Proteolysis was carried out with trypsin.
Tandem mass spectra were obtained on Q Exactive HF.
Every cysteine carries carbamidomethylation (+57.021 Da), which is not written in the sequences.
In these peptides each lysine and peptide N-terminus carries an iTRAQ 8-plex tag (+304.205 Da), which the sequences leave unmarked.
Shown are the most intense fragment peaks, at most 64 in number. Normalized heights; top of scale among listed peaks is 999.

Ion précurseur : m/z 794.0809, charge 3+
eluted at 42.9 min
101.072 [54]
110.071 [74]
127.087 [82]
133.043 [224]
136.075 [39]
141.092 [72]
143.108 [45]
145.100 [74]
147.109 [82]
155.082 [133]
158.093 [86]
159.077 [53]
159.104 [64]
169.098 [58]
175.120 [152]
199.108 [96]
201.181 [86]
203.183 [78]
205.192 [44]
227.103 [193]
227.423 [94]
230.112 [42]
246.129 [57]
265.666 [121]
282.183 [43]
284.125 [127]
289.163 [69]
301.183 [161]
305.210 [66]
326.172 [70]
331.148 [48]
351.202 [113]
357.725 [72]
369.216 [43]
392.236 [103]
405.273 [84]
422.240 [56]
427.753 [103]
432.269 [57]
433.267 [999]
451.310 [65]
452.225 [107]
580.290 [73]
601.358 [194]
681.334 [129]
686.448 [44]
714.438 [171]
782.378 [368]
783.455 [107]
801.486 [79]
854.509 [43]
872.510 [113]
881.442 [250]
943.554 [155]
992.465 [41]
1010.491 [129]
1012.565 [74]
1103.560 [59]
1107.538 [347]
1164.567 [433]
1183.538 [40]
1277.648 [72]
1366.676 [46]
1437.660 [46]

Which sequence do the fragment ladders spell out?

The precursor's neutral mass is 2379.221 Da, given m/z 794.0809 and charge 3+.

The y series goes from the C-terminus, and its starting value is water plus a proton (19.018):
y1 175.120: +156.102 = R
y ion 289.163: +114.043 = a mass that would fit N, or G + G
y ion 452.225: +163.062 = Y
y ion 580.290: +128.065 = Q
y ion 681.334: +101.044 = T
y ion 782.378: +101.044 = T
y ion 881.442: +99.064 = V
y ion 1010.491: +129.049 = E
y ion 1107.538: +97.047 = P
y ion 1164.567: +57.029 = G
y ion 1277.648: +113.081 = L/I
y ion 1437.660: +160.012 = C(+57.02)
Last y ion to whole peptide (MH+): 942.57 = unidentified residues

Stepping through the b ions from the N-terminus, beginning from a proton (1.007):
b1 433.267: +432.260 = Q with the terminal +304.21
b3 601.358: +168.091 = a gap that fits A + P (order open)
b4 714.438: +113.080 = L/I
b5 801.486: +87.048 = S
b6 872.510: +71.024 = A
b7 943.554: +71.044 = A

From these steps alone: Q[gap 168.091]LSAACLGPEVTTQY[gap 114.043]R. L is written for L/I.

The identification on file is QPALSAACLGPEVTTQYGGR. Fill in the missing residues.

168.091: PA, 168.090 by calculation
114.043: GG, 114.043 by calculation
Calculated mass 2379.216 Da; observed 2379.221 Da.

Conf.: 99%
Assigned peaks: 101.07 imm Q, 127.09 GP-CO internal, 133.04 imm C(cam), 136.08 imm Y, 155.08 GP internal, 158.09 y1-NH3, 159.08 SA internal, 169.10 PA internal, 175.12 y1, 199.11 PE-CO internal, 227.10 PE internal, 230.11 TQ internal, 282.18 PAL internal, 284.13 GPE internal, 289.16 y3, 305.21 whole tag, 326.17 PEV internal, 369.22 PALS internal, 405.27 a1, 433.27 b1, 452.23 y4, 580.29 y5, 601.36 b3, 681.33 y6, 686.45 a4, 714.44 b4, 782.38 y7, 783.46 b5-H2O, 801.49 b5, 854.51 b6-H2O, 872.51 b6, 881.44 y8, 943.55 b7, 992.47 y9-H2O, 1010.49 y9, 1103.56 b8, 1107.54 y10, 1164.57 y11, 1277.65 y12, 1437.66 y13